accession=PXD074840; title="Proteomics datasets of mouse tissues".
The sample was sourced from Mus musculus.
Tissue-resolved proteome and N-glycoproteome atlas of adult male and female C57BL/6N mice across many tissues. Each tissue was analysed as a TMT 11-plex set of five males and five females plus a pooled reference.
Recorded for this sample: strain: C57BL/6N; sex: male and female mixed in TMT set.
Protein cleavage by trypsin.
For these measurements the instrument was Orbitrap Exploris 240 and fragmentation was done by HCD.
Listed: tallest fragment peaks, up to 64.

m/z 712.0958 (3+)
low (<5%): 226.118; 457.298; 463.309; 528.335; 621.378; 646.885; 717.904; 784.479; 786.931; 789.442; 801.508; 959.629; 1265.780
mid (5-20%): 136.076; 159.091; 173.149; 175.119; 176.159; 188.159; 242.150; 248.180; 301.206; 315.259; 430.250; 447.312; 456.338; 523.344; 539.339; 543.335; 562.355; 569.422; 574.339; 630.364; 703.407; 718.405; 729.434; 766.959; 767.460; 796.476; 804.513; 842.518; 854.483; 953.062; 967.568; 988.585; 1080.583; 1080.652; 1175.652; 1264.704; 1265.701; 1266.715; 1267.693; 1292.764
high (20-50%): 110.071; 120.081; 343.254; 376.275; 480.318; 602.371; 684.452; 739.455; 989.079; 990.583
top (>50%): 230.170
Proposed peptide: (tmt)-AELSVIFADK(tmt)PEK(tmt)
Conf.: 99%
Modifications: a TMT 6/10/11-plex tag on the N-terminus, a TMT 6/10/11-plex tag on K10 and a TMT 6/10/11-plex tag on K13
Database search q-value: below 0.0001
Species: Mus musculus
What each peak is: 120.081 = immonium F | 230.170 = whole tag | 301.206 = b1 | 376.275 = y1 | 430.250 = b2 | 480.318 = y4++ | 543.335 = b3 | 602.371 = y3 | 630.364 = b4 | 646.885 = y7++ | 729.434 = b5 | 766.959 = b10++ | 767.460 = b10++ M+1 | 796.476 = y10++ | 842.518 = b6 | 959.629 = y4 | 1175.652 = b9 | 1292.764 = y7